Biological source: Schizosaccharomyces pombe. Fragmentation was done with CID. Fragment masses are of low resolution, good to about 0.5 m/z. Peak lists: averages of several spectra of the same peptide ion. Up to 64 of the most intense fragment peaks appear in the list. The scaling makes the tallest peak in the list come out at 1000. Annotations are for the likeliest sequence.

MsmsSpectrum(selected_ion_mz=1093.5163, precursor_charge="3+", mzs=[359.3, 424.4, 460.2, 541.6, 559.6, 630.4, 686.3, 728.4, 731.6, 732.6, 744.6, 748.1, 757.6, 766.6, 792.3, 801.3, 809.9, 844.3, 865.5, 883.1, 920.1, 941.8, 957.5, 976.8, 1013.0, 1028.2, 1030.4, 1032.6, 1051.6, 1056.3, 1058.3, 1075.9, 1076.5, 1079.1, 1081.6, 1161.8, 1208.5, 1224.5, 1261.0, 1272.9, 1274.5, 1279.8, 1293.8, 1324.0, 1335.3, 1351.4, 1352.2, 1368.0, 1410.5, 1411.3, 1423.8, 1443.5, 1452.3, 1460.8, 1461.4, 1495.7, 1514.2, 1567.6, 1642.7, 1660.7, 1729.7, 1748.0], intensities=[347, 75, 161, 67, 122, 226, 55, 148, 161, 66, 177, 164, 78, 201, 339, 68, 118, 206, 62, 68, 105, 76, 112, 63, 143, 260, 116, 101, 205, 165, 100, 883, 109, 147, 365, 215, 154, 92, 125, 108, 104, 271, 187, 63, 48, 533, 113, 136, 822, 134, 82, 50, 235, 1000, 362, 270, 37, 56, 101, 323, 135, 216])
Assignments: 1460.8 (b26 2+), 1410.5 (b25 2+), 359.3 (y3), 1660.7 (b14), 1028.2 (y18 2+), 630.4 (y6), 1748.0 (b15 or y16-H2O), 1161.8 (b20 2+), 844.3 (y8), 766.6 (y14 2+), 731.6 (y7), 460.2 (y4), 1079.1 (b19-H2O 2+), 1368.0 (y24 2+), 1729.7 (b15-H2O), 559.6 (y5), 809.9 (y15 2+), 957.5 (y9), 1274.5 (b22 2+), 1642.7 (b14-H2O), 1224.5 (b11), 1423.8 (y25-H2O 2+), 732.6 (y7 isotope), 865.5 (b15-H2O 2+), 686.3 (b7)
Peptide call: ITTVEAANC[+57.0215]TYC[+57.0215]EFSPDSQFLLTAVTSPR (confidence 90%)
Calculated mass: 3277.5271 Da | Protein: Eukaryotic translation initiation factor 2A (SPBC4B4.04, O74965) | Order taken from the database: I1-E5, N8-Y11, C12-F14, P16-F20, S27-R29